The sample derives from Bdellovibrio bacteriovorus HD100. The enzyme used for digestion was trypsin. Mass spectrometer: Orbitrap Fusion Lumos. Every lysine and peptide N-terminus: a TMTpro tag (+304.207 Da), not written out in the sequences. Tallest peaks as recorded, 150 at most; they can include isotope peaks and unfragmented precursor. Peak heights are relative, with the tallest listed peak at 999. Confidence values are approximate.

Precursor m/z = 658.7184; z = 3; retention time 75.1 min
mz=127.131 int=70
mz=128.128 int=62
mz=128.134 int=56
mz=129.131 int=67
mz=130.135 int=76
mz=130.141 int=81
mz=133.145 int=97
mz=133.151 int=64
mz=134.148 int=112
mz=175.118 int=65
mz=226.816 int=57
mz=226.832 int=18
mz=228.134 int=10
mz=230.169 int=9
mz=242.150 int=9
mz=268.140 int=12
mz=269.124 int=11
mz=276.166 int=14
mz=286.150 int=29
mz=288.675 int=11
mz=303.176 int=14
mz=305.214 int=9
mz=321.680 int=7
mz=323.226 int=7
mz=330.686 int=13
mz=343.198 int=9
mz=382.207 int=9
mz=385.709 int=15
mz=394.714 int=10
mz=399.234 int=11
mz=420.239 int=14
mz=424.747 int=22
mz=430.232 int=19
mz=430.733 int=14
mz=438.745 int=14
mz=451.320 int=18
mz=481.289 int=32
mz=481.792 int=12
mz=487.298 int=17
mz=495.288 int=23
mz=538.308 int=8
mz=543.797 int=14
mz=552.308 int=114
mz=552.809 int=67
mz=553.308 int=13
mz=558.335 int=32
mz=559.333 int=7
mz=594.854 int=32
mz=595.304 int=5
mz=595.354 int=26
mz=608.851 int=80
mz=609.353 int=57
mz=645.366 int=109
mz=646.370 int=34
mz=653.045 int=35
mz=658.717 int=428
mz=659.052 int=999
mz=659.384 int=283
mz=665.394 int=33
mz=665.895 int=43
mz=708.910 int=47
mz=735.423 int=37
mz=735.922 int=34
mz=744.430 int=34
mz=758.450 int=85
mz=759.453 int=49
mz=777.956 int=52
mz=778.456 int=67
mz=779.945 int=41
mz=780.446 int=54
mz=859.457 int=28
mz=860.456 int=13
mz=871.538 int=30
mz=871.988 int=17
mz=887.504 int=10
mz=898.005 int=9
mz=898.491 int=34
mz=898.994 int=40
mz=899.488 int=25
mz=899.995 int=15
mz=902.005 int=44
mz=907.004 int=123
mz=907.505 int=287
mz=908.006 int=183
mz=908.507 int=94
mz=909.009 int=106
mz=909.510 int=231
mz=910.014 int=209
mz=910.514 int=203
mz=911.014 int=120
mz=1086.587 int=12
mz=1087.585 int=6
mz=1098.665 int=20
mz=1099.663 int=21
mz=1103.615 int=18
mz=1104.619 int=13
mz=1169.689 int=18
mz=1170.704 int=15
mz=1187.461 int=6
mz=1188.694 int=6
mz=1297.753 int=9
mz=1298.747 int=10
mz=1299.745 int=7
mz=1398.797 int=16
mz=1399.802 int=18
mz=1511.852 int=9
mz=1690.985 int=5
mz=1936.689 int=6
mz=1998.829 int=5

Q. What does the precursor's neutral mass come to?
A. 1973.133 Da, which is the difference m/z − 1.00728 multiplied by 3.

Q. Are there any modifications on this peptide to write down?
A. No, there is none to report.

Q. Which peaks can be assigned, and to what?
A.
175.118 → y1 +R
303.176 → y2 +Q
487.298 → y4 +AI
558.335 → y5 +A
645.366 → y6 +S
758.450 → y7 +L
871.538 → y8 +I
1098.665 → y10 +LN
1169.689 → y11 +A
1297.753 → y12 +Q
1398.797 → y13 +T
777.956 → y14++ +R
420.239 → b1 +D
288.675 → b2++ +R
438.745 → b5++ +TQA
495.288 → b6++ +L
1103.615 → b7 +N
552.308 → b7++
608.851 → b8++ +I
665.394 → b9++ +L
708.910 → b10++ +S
744.430 → b11++ +A
779.945 → b12++ +A
286.150 → y2-NH3
399.234 → y3-NH3
330.686 → b3-NH3++
394.714 → b4-NH3++
859.457 → b5-NH3
430.232 → b5-NH3++
1086.587 → b7-NH3
543.797 → b7-NH3++
735.423 → b11-H2O++
653.045 → precursor-NH3+++
658.717 → precursor+++
228.134 → internal LN
242.150 → internal IQ
343.198 → internal LSAA
305.214 → intact tag
127.131 → reporter ion
128.128 → reporter ion
128.134 → reporter ion
129.131 → reporter ion
130.135 → reporter ion
130.141 → reporter ion
133.145 → reporter ion
133.151 → reporter ion
134.148 → reporter ion
430.733 → b5-NH3++ iso1
552.809 → b7++ iso1
553.308 → b7++ iso2
609.353 → b8++ iso1
646.370 → y6 iso1
659.052 → precursor+++ iso1
659.384 → precursor+++ iso2
665.895 → b9++ iso1
735.922 → b11-H2O++ iso1
759.453 → y7 iso1
778.456 → y14++ iso1
780.446 → b12++ iso1
860.456 → b5-NH3 iso1
1087.585 → b7-NH3 iso1
1099.663 → y10 iso1
1104.619 → b7 iso1
1298.747 → y12 iso1
1299.745 → y12 iso2
1399.802 → y13 iso1

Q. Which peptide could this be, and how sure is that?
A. DRTQALNILSAAIQR (confident)

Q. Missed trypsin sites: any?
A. Yes, 1: after R2.

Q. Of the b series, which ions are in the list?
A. b1, b2, b5, b6, b7, b8, b9, b10, b11 and b12.